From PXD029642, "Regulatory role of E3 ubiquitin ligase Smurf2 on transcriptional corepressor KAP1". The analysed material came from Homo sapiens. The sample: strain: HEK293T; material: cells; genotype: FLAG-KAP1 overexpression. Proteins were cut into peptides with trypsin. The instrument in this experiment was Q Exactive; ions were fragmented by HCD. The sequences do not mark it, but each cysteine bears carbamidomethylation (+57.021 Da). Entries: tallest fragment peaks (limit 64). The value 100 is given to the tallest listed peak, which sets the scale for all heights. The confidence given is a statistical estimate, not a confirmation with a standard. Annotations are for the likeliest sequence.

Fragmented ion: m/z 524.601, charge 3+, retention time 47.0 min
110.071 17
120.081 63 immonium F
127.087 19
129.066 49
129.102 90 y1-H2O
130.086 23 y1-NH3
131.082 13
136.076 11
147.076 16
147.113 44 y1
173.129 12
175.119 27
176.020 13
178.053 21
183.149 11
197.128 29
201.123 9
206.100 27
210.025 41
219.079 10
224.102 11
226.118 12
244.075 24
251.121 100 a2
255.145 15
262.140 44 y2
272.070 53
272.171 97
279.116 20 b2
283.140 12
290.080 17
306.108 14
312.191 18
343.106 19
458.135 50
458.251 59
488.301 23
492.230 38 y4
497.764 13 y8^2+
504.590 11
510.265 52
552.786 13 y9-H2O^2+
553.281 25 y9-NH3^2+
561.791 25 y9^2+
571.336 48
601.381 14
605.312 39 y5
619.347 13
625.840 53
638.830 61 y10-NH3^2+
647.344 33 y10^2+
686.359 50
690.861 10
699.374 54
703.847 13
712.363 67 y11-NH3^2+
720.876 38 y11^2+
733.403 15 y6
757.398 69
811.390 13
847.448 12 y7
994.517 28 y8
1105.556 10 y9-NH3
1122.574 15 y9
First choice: MFK[+43.0058]QFNKLTEDK
Match probability: 85%
Other contenders: something else [15%]
PTMs: carbamylation on K3 | Molecular formula: C70H110N18O21S | Theoretical neutral mass: 1570.7814 Da | Bond coverage: 10 of 11 | Protein: Transcription intermediary factor 1-beta (TRIM28, Q13263) | Residues: 768-779 | Measured neutral mass: 1570.781 Da